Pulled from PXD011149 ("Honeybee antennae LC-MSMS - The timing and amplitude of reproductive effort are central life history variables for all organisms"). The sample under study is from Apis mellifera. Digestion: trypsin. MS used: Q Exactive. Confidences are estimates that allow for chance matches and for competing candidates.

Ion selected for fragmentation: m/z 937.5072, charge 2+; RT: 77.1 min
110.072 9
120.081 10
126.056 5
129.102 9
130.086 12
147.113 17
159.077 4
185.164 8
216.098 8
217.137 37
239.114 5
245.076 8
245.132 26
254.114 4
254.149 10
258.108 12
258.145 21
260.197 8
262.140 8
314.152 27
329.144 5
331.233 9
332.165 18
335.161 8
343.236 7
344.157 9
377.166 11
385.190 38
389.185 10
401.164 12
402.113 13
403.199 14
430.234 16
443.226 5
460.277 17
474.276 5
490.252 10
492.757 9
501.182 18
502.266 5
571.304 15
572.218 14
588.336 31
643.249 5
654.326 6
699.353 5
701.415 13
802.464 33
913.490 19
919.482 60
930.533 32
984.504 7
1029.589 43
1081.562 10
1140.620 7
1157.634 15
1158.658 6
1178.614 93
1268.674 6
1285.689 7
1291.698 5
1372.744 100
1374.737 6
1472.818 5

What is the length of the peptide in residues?
The peptide is 17 residues long.

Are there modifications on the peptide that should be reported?
The answer is no.

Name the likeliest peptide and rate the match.
#1 MLSAVSQQVQTIQEALK	very strong, 99%

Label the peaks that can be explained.
y12 1372.744, y9 1029.589, b4-18 385.190, a2 217.137, y7 802.464, y8 930.533, y5 588.336, b3-18 314.152, b2 245.132, int SAV 258.145, y8-17 913.490, b3 332.165, y4 460.277, y1 147.113, y10 1157.634, y5-17 571.304, b4 403.199, y6 701.415, int QE 258.108, y1-17 130.086, y3 331.233, y1-18 129.102, int SQQ 344.157, int SQ 216.098, y2 260.197, y11 1285.689, y10-17 1140.620, b12-18 1268.674, b7-18 699.353, a5 474.276, b5 502.266, int VSQQ 443.226, int QEA 329.144, int SA 159.077

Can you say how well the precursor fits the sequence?
The error is +1.0 ppm, given a calculated m/z of 937.5062.

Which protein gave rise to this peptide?
Dynein heavy chain, cytoplasmic (LOC725068, A0A7M7L8C8), residues 1970 to 1986.